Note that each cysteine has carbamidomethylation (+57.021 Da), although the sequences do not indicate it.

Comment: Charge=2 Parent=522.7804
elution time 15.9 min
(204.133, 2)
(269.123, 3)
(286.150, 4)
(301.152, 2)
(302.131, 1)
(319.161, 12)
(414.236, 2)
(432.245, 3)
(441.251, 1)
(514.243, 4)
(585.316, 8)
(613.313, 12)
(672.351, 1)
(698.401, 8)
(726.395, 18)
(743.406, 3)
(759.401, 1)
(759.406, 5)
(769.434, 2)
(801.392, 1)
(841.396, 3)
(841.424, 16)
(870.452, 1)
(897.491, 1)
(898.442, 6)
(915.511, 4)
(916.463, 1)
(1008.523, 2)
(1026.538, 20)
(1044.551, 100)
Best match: ERPMVIN(deam)GK (prob. 0.99)
Formula: C44H77N13O14S
Calculated monoisotopic mass: 1043.5434 Da
Intensity explained: 86%
Cleavages seen: 7 of 8
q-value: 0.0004
Protein match: Dihydrolipoyllysine-residue succinyltransferase component of 2-oxoglutarate dehydrogenase complex (sucB, A0A0H3C529)
Protein positions: 350-358
Organism: Caulobacter vibrioides
Order not shown by the fragments: P3-M4
Marked peaks: 204.133: y2, 269.123: b2-NH3, 286.150: b2, 301.152: y3-H2O, 302.131: y3-NH3, 319.161: y3, 414.236: y4-H2O, 432.245: y4, 441.251: internal PMVI, 514.243: b4, 585.316: a5, 613.313: b5, 698.401: a6, 726.395: b6, 759.406: y7, 841.424: b7, 870.452: a8, 898.442: b8, 915.511: y8, 1044.551: p

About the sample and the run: Organism of origin: Caulobacter vibrioides NA1000. The sample: strain: NA1000; medium: PYE. Protein cleavage by trypsin. Spectra were acquired on timsTOF Pro.